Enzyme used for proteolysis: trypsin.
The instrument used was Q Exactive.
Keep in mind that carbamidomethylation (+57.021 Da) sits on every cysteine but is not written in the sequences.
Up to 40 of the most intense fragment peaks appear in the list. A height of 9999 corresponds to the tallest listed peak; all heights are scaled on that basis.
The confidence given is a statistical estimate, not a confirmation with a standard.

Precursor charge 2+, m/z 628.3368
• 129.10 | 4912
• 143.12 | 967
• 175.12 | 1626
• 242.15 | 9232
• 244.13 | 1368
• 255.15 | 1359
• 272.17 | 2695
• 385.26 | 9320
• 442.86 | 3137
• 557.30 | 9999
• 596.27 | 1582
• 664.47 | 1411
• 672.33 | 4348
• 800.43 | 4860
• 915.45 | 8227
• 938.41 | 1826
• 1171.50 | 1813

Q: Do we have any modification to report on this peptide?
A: Nope.

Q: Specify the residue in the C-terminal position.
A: Arginine [R].

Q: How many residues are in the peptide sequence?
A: Length: 12 residues.

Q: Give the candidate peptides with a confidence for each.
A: AGLVDKDGDIPR (high)

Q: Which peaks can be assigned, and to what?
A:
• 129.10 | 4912 [?]
• 143.12 | 967 [?]
• 175.12 | 1626 [y1]
• 242.15 | 9232 [b3]
• 244.13 | 1368 [int(DK)]
• 255.15 | 1359 [y2-NH3]
• 272.17 | 2695 [y2]
• 385.26 | 9320 [y3]
• 442.86 | 3137 [?]
• 557.30 | 9999 [y5]
• 596.27 | 1582 [?]
• 664.47 | 1411 [?]
• 672.33 | 4348 [y6]
• 800.43 | 4860 [y7]
• 915.45 | 8227 [y8]
• 938.41 | 1826 [?]
• 1171.50 | 1813 [?]

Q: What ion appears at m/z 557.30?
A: m/z 557.30 represents y5, namely the last 5 residues (GDIPR), charge 1+.

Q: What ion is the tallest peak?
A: m/z 557.30 represents y5, namely the last 5 residues (GDIPR), charge 1+.